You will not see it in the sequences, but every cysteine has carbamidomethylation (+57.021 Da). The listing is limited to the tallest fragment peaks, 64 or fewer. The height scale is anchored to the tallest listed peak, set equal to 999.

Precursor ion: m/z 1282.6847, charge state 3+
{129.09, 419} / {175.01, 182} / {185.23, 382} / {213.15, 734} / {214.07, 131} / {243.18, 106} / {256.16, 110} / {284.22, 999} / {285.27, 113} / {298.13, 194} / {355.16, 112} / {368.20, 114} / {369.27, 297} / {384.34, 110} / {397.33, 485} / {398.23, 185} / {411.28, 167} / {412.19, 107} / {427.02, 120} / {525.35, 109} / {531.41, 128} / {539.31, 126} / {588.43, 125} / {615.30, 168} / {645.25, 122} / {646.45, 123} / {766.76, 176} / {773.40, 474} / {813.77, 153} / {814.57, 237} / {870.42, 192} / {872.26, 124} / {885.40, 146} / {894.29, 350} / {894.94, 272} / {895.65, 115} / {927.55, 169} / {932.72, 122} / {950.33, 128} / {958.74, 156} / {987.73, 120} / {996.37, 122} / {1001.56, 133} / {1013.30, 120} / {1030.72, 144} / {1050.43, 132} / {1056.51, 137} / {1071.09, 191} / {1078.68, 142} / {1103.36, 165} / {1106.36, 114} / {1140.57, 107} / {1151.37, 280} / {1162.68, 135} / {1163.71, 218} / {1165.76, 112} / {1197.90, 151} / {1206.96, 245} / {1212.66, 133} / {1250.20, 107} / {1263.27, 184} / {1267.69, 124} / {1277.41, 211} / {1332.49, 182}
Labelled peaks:
  129.09 y1-H2O
  185.23 a2
  213.15 b2
  256.16 a3 or b5 2+
  284.22 b3
  369.27 a4
  397.33 b4
  398.23 b4 isotope
  531.41 y4
  588.43 y5
  773.40 y7
  870.42 y8-H2O
  894.29 y17 2+
  1001.56 y9
  1030.72 b21 2+
  1050.43 y20 2+
  1078.68 y21 2+
  1162.68 y23 2+
  1206.96 b25 2+
Call: VLALLGDSVTTDHISPAGAIKPGTPAAQYLDANGVERK (90%)
Modifications: none
Chemical formula: C169H277N47O55
Error: -0.0 ppm
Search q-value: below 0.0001
Protein: Aconitate hydratase A (acnA, A0QX20)
Protein's organism: Mycolicibacterium smegmatis
Order not fixed by the main ion series: V1-L2, L5-S15, P16-A17, A19-K21, P22-P25, A26-Y29, L30-D31, A32-N33, V35-K38

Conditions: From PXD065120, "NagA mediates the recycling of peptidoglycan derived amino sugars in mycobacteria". The sample material stems from Mycolicibacterium smegmatis. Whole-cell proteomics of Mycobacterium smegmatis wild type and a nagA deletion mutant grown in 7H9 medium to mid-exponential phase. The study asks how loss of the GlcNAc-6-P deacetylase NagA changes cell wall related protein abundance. Sample details: material: whole cells; medium: Middlebrook 7H9; time: mid-exponential phase (OD600 0.8); genotype: nagA deletion mutant. Proteins were proteolysed with trypsin. Instrument of acquisition: Orbitrap Fusion. Fragments were measured at unit resolution, so match them within 0.5 m/z.